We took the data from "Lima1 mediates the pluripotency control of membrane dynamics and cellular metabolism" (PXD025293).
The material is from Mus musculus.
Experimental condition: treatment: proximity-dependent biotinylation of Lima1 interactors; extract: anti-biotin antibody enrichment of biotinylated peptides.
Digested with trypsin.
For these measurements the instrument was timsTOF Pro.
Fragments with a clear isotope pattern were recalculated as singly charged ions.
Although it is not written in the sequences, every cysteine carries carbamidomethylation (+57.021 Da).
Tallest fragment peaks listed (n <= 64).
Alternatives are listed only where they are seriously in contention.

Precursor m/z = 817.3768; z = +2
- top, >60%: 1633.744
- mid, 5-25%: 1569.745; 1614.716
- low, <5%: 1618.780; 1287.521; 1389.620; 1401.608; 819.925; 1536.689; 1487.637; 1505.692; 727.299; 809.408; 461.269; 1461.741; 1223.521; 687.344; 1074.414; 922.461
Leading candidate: PFCQGHEM[Oxidation]AVNLSK
Assignment confidence: strong
Other possibilities: -
PTMs: oxidation on M8 | Intensity explained: 78% | Source protein: Translation initiation factor eIF2B subunit beta (Eif2b2, Q99LD9) | Location: 196-209 | Measured neutral mass: 1632.739 Da | Peptide ends: one end was not made by the enzyme | Residues whose order the peaks leave open: C3-H6, E7-A9, L12-S13
Peaks accounted for: 1633.744: parent; 1287.521: b11; 1389.620: y12; 1536.689: y13; 1487.637: b13; 727.299: b6; 461.269: y4; 1223.521: b11-CH4SO; 1074.414: b9